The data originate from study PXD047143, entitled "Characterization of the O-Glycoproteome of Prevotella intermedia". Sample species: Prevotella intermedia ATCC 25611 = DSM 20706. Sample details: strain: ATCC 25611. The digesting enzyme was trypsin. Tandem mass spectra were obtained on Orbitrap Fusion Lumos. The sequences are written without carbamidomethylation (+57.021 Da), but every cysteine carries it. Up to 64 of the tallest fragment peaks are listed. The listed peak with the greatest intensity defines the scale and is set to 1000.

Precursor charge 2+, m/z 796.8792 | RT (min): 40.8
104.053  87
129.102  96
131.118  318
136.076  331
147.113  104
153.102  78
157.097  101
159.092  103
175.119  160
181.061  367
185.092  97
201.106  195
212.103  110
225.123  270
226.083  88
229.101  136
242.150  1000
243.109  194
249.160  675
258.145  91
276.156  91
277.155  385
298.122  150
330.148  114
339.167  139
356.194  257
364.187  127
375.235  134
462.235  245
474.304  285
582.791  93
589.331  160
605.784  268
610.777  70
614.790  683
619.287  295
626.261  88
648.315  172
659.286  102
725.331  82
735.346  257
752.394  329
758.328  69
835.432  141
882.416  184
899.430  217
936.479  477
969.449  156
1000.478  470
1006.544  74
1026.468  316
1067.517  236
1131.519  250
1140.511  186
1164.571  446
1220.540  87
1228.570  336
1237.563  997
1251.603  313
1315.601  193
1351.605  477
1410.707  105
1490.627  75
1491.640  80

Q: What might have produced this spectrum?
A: LQNPNGSFSWWEK (almost certain)

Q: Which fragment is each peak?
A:
| m/z | ion |
|---|---|
| 129.10 | y(1)-H2O |
| 147.11 | y(1) |
| 159.09 | Imm-W |
| 225.12 | b(2)-NH3 |
| 242.15 | b(2) |
| 258.15 | y(2)-H2O |
| 276.16 | y(2) |
| 339.17 | b(3)-NH3 |
| 356.19 | b(3) |
| 462.24 | y(3) |
| 610.78 | y(10)-NH3++ |
| 619.29 | y(10)++ |
| 648.32 | y(4) |
| 735.35 | y(5) |
| 882.42 | y(6) |
| 969.45 | y(7) |
| 1026.47 | y(8) |
| 1131.52 | b(10) |
| 1140.51 | y(9) |
| 1220.54 | y(10)-NH3 |
| 1237.56 | y(10) |
| 1351.61 | y(11) |

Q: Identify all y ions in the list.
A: y1, y2, y3, y4, y5, y6, y7, y8, y9, y10 and y11.